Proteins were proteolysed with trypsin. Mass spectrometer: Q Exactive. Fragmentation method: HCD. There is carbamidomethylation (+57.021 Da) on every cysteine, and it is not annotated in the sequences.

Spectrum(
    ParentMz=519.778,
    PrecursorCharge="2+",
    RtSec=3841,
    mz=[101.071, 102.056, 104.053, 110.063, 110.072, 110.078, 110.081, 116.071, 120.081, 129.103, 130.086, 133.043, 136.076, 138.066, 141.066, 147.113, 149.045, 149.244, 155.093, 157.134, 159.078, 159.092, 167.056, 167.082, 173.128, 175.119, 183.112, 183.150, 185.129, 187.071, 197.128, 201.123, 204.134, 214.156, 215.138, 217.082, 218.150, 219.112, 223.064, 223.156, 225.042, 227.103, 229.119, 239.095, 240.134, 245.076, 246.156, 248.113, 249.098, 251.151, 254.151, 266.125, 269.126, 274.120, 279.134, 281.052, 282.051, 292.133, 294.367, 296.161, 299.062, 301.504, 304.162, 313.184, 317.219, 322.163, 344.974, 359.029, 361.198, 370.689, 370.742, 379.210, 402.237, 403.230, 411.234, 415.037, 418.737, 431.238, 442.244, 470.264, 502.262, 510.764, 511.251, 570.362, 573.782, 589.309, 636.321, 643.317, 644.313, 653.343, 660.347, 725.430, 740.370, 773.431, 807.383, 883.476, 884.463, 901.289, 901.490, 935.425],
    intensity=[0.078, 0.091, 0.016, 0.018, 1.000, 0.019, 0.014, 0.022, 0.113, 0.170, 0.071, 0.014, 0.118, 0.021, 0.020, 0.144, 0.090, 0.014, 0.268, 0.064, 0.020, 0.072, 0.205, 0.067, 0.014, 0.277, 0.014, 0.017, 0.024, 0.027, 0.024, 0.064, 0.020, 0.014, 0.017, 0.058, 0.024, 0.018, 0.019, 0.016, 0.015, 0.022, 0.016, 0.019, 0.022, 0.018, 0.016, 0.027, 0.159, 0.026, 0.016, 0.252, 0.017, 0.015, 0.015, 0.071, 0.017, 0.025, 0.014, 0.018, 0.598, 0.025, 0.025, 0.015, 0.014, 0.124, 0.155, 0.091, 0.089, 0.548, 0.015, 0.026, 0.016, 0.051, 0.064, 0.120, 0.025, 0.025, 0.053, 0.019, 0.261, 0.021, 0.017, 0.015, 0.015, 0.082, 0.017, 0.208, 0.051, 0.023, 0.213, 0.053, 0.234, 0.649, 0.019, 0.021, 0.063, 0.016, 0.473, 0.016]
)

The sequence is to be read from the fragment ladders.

The precursor at m/z 519.778, charge 2+, has a neutral mass of 1037.541 Da.

y-ion series, C-terminus onward, starting at 19.018 (water plus a proton):
y1 175.119: +156.101 = R
y2 304.162: +129.043 = E
y3 403.230: +99.068 = V
y4 589.309: +186.079 = W
y5 660.347: +71.038 = A
y6 773.431: +113.084 = L/I
y7 901.490: +128.059 = Q
Between the last y ion and the whole peptide (MH+): 137.06 = H

Start at 1.007 (a proton) and follow the b series from the N-terminus:
b2 266.125: +265.118 = maybe H + Q; order not shown
b3 379.210: +113.085 = L/I
b5 636.321: +257.111 = maybe A + W, or E + Q; order not shown
The last b ion falls 384.22 short of MH+ minus water, which corresponds to residues left unassigned

The peptide assignment is HQLAWVER, for which the calculated mass is 1037.541 Da. Caveat: nothing in these steps tells L from I.

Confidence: confident
Ion assignments: immonium Q 101.071, immonium E 102.056, immonium H 110.072, internal-LA-CO 157.134, immonium W 159.092, y1 175.119, internal-LA 185.129, internal-VE-CO 201.123, internal-VE 229.119, b2-H2O 248.113, b2-NH3 249.098, b2 266.125, y2 304.162, y5-NH3(2+) 322.163, b3-H2O 361.198, b3 379.210, y3 403.230, y7-H2O(2+) 442.244, y4 589.309, b5 636.321, y5-NH3 643.317, y5 660.347, y6 773.431, y7-H2O 883.476, y7-NH3 884.463, y7 901.490